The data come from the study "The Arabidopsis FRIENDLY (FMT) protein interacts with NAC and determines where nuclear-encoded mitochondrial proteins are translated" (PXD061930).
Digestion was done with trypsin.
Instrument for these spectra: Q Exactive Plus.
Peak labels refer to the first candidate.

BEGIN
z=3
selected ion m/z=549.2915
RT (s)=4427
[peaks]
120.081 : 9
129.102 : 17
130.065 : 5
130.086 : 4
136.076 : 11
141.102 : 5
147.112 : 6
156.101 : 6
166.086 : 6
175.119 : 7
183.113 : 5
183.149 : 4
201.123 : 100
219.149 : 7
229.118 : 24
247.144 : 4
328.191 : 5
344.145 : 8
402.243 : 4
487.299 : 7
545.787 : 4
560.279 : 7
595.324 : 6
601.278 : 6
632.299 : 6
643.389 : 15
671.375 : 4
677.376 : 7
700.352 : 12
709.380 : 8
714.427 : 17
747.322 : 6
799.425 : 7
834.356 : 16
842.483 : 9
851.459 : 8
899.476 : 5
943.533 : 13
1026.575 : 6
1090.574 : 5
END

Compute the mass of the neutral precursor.
That works out to 1644.853 Da: (m/z − 1.00728) × 3.

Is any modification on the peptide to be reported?
Yes, the peptide bears oxidation on M6.

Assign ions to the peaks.
y_1 +K (147.112) | y_4 +SRP (487.299) | y_6 +GV (643.389) | y_7 +A (714.427) | y_8 +Q (842.483) | y_9 +T (943.533) | y_10 +M[Oxidation] (1090.574) | y_10(2+) (545.787) | y_11(2+) +V (595.324) | y_13(2+) +DL (709.380) | b_2 +DI (229.118) | b_3 +D (344.145) | y_1-H2O (129.102) | y_1-NH3 (130.086) | y_10-CH4SO (1026.575) | y_13-CH4SO(2+) (677.376) | a_2 (201.123)

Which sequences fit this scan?
DIDLVM[Oxidation]TQAGVSRPK
Assignment confidence: 99%
Close rivals: none

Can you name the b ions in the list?
b2 and b3.

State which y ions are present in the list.
y1, y4, y6, y7, y8, y9, y10, y11 and y13.

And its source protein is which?
Nascent polypeptide-associated complex subunit alpha-like protein 4 (At4g10480, Q9SZY1), residues 177 to 191 (not unique: other genes encoding it, 1).

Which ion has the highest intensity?
At m/z 201.123 the ion is a_2, which denotes the first 2 residues (DI), charge 1+, minus CO.